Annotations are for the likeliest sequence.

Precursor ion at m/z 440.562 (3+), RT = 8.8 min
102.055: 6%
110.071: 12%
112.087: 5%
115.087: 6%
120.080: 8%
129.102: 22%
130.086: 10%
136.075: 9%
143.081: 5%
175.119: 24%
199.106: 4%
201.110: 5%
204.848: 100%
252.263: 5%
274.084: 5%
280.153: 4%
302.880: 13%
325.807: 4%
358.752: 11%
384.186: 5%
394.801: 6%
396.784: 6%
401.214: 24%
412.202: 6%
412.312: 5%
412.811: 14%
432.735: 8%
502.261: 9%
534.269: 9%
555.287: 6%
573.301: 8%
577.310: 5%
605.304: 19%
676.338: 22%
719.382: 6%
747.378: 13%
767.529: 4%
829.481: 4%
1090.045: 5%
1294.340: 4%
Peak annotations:
| m/z | ion |
|---|---|
| 102.055 | E immonium |
| 112.087 | R-17 immonium |
| 120.080 | F immonium |
| 175.119 | y(1) |
| 201.110 | y(3)(2+) |
| 384.186 | y(3)-17 |
| 401.214 | y(3) |
| 502.261 | y(4) |
| 534.269 | b(4) |
| 555.287 | y(5)-18 |
| 573.301 | y(5) |
| 577.310 | a(5) |
| 605.304 | b(5) |
| 676.338 | b(6) |
| 719.382 | a(7) |
| 747.378 | b(7) |
Peptide call: FRTEAAAATPQ(deam)R
Assignment confidence: 95%
Competing matches: none
Explained intensity: 39% | Source protein: BAG family molecular chaperone regulator 3 (Bag3, Q9JLV1) | Taxon: Mus musculus

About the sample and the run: The analysed material came from Mus musculus. Recorded for this sample: treatment: IgG control pull-down. The peptides result from digestion with trypsin. Instrument used: Q Exactive. Fragmentation used: HCD.